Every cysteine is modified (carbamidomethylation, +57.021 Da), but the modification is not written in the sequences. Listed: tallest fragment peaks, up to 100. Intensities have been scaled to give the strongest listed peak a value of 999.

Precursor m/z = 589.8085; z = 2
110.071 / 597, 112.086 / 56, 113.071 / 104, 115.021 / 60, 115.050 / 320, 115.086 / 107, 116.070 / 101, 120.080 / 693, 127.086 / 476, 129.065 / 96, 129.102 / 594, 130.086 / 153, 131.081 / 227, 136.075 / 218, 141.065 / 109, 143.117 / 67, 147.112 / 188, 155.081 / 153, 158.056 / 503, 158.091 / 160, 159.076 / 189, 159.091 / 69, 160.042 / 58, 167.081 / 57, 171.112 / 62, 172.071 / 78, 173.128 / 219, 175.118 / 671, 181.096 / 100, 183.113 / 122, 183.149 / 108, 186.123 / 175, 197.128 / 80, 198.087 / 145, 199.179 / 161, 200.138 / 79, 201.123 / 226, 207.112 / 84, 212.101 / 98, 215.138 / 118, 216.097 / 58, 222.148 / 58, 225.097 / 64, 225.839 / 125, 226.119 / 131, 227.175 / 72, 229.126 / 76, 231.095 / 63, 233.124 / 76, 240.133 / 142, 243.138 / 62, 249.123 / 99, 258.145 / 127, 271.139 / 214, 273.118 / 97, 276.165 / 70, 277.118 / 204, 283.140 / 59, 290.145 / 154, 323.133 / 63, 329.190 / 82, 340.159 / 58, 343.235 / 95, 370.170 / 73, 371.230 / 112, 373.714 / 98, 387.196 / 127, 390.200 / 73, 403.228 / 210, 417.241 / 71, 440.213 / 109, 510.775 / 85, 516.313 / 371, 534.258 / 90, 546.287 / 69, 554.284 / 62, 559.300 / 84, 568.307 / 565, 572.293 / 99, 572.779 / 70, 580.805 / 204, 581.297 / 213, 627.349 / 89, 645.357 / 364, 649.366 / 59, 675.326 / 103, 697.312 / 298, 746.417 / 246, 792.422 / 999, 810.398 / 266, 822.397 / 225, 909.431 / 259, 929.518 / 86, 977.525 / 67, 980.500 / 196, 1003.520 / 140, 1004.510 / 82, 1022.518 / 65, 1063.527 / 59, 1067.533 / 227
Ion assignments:
m/z 175.118: y1 +R
m/z 290.145: y2 +D
m/z 403.228: y3 +L
m/z 516.313: y4 +L
m/z 645.357: y5 +E
m/z 792.422: y6 +F
m/z 510.775: y8++ +GK(carb)
m/z 554.284: y9++ +S
m/z 159.076: b2 +AS
m/z 216.097: b3 +G
m/z 387.196: b4 +K(carb)
m/z 534.258: b5 +F
m/z 1004.510: b9
m/z 158.091: y1-NH3
m/z 273.118: y2-NH3
m/z 627.349: y5-H2O
m/z 1003.520: y8-NH3
m/z 141.065: b2-H2O
m/z 198.087: b3-H2O
m/z 370.170: b4-NH3
m/z 131.081: a2
m/z 580.805: precursor-H2O++
m/z 581.297: precursor-NH3++
m/z 390.200: int FEL
m/z 112.086: imm. R-NH3
m/z 120.080: imm. F
Peptide: ASGK(carb)FELLDR
Confidence in the match: 90%
Mods: carbamylation on K4; Theoretical neutral mass: 1177.6091 Da; Backbone bonds with an ion: 9 of 9; Measured neutral mass: 1177.602 Da

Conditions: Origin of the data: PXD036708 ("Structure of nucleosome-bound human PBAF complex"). Organism: Homo sapiens. Sample conditions: strain: Expi293F; material: purified recombinant PBAF complex bound to acetylated nucleosome; treatment: DSS cross-linking with ADP-BeF3. Digested with trypsin. The mass spectrometer used was Q Exactive, with HCD as the fragmentation method.